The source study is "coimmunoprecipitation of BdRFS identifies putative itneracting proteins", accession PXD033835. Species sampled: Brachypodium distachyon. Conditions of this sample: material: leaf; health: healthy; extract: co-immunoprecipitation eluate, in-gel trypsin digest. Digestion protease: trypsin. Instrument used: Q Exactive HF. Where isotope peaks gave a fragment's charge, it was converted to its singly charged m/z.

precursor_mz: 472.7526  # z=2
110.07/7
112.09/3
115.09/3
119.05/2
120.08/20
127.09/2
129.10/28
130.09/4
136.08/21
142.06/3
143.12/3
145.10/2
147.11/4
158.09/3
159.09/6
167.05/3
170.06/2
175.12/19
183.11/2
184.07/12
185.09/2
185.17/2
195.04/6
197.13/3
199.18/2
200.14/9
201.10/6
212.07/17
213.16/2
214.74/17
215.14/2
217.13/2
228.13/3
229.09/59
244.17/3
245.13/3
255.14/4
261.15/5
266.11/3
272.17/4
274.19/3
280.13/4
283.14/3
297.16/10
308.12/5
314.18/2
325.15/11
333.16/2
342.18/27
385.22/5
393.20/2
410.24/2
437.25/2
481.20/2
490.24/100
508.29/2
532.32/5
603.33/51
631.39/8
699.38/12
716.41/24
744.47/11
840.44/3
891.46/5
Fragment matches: y1 +R = 175.12, y4 +PMS = 490.24, y5 +I = 603.33, y6 +I = 716.41, b2 +NN = 229.09, b3 +I = 342.18, y1-NH3 = 158.09, y2-NH3 = 245.13, b2-NH3 = 212.07, b3-NH3 = 325.15, b4-H2O = 437.25, a2 = 201.10, a3 = 314.18, int NI-CO = 200.14, int NI = 228.13, Imm-R-NH3 = 112.09
Call: NNIIPMSR
Chance of being right: 98%
Monoisotopic mass: 943.4909 Da
Matched intensity: 56%
Bond coverage: 4 of 7
Observed mass: 943.491 Da
Order not shown by the fragments: P5-S7